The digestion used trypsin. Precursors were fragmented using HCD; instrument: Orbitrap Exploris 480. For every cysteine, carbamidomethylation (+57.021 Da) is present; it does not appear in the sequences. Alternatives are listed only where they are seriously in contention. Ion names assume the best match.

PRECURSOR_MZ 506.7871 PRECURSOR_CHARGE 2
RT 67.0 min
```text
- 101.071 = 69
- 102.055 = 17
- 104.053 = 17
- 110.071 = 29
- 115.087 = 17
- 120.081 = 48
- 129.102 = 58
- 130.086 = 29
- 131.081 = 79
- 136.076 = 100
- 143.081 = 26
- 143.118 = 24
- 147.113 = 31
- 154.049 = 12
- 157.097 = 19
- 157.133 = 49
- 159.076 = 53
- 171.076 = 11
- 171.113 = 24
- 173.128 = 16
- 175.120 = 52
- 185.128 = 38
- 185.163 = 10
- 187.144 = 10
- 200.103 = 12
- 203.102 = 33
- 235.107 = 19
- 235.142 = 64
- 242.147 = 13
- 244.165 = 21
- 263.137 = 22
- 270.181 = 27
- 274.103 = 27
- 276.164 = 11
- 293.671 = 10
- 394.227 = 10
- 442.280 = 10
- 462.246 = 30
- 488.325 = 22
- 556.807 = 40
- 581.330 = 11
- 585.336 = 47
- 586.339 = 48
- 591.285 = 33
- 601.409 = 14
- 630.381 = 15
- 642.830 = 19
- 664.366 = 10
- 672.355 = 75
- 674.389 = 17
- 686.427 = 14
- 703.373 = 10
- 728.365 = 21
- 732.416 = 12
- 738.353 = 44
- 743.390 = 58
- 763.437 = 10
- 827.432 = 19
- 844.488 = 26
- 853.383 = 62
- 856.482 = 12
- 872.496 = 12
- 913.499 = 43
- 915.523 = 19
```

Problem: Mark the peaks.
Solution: imm(E) = 102.055, a2 = 129.102, y1-NH3 = 130.086, y1 = 147.113, b2 = 157.097, b3 = 270.181, y6 = 672.355, y7 = 743.390, y8 = 856.482, y9 = 913.499

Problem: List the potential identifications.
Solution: VGIAPDLAEK 99%

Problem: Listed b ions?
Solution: b2 and b3.

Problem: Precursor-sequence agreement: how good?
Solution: Against the calculated m/z of 506.7873, the error is -0.4 ppm.

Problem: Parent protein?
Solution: DUF937 domain-containing protein (RL1312, Q1MJQ1, Rhizobium johnstonii), residues 12 to 21 (not unique: other genes encoding it, 7).

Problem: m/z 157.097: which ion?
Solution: m/z 157.097 is assigned as b2, that is, the first 2 residues (VG), charge 1+.